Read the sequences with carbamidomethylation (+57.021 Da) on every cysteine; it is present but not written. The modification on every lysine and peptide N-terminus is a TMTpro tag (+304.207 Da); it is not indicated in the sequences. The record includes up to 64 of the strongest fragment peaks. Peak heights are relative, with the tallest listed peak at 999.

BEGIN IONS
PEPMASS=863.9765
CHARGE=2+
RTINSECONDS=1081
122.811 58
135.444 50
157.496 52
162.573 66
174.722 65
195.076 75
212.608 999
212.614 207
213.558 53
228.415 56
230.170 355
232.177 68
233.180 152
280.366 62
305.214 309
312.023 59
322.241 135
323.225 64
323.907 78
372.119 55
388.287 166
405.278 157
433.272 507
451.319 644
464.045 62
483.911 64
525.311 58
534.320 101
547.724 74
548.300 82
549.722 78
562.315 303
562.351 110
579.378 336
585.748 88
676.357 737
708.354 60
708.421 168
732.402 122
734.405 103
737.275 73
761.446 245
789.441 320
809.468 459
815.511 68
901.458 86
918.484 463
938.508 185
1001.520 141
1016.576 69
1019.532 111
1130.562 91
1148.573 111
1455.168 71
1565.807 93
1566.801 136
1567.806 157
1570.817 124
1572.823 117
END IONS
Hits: {"QENIETEQK": "very high, 99%"}
Modifications: only the fixed ones
Theoretical neutral mass: 1725.9394 Da
Precursor mass error: -0.6 ppm
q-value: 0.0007
Protein: Kinesin heavy chain isoform 5A (Kif5a, Q6QLM7)
Protein's organism: Rattus norvegicus
Precursor neutral mass: 1725.938 Da
Peak labels: 451.319 (y1) | 579.378 (y2) | 708.421 (y3) | 809.468 (y4) | 938.508 (y5) | 433.272 (b1) | 562.315 (b2) | 676.357 (b3) | 789.441 (b4) | 918.484 (b5) | 1019.532 (b6) | 1148.573 (b7) | 562.351 (y2-NH3) | 901.458 (b5-NH3) | 1001.520 (b6-H2O) | 1130.562 (b7-H2O) | 405.278 (a1) | 534.320 (a2) | 761.446 (a4) | 305.214 (whole tag)

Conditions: Sampled organism(s): Rattus norvegicus. The sample: material: whole brain. Proteins were subjected to digestion with trypsin. The measurements used Orbitrap Fusion as the mass spectrometer and HCD for fragmentation.